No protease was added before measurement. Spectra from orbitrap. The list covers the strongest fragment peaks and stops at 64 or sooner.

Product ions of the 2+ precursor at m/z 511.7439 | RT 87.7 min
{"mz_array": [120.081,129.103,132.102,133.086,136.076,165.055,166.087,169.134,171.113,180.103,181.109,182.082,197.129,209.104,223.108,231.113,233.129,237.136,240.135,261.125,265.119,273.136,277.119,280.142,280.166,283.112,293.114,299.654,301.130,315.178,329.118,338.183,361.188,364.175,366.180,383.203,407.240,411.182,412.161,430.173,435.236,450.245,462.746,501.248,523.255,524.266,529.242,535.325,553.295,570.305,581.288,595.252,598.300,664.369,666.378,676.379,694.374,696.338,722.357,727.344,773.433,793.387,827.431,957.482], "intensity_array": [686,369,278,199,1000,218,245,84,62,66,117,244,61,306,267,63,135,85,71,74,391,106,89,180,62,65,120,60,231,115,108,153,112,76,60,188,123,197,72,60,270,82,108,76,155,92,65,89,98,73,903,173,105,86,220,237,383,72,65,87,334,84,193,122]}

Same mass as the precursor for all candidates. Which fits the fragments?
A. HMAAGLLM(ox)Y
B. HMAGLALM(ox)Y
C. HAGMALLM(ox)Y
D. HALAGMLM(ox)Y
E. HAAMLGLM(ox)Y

E fits best. Matching the b and y ions to the spectrum gives 5 for A, 4 for B, 5 for C, 6 for D and 8 for E.

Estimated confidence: 99%
Assigned peaks: 136.08 [imm(Y)]; 181.11 [a2]; 182.08 [y1]; 209.10 [b2]; 265.12 [y2-CH4SO]; 280.14 [b3]; 329.12 [y2]; 411.18 [b4]; 524.27 [b5]; 553.30 [a6]; 581.29 [b6]; 666.38 [a7]; 694.37 [b7]